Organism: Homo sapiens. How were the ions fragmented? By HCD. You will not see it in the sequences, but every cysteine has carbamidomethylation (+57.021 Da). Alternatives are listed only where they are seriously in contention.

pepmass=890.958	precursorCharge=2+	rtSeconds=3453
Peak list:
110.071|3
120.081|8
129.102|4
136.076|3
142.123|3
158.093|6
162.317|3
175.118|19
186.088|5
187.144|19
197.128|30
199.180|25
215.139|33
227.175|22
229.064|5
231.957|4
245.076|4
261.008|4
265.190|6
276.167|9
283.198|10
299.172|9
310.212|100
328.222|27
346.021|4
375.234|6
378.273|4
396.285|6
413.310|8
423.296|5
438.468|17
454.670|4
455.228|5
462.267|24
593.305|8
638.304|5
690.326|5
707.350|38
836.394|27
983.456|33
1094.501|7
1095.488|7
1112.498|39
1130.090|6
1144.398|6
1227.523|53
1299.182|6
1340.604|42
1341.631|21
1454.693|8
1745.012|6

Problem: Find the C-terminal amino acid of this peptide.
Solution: R, arginine.

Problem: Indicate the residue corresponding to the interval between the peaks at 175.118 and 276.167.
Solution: That is a gap of 101.049, so it matches threonine (T) (residue mass 101.048).

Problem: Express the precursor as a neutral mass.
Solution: M = (m/z − 1.00728) × 2 = 1779.901 Da.

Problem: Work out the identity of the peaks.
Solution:
  175.118 y1+ +R
  276.167 y2+ +T
  375.234 y3+ +V
  462.267 y4+ +S
  593.305 y5+ +M
  707.350 y6+ +N
  836.394 y7+ +E
  983.456 y8+ +F
  1112.498 y9+ +E
  1227.523 y10+ +D
  1340.604 y11+ +L
  215.139 b2+ +LT
  328.222 b3+ +L
  158.093 y1-NH3+
  690.326 y6-NH3+
  1094.501 y9-H2O+
  1095.488 y9-NH3+
  197.128 b2-H2O+
  310.212 b3-H2O+
  423.296 b4-H2O+
  187.144 a2+
  199.180 int(LL-CO)
  227.175 int(LL)
  245.076 int(DE)
  120.081 imm(F)

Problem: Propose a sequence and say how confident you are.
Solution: LTLLLDEFENMSVTR [0.99]

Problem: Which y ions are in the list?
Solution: y1, y2, y3, y4, y5, y6, y7, y8, y9, y10 and y11.

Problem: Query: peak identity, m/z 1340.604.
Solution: At m/z 1340.604 the ion is y11+, which denotes the last 11 residues (LDEFENMSVTR), charge 1+.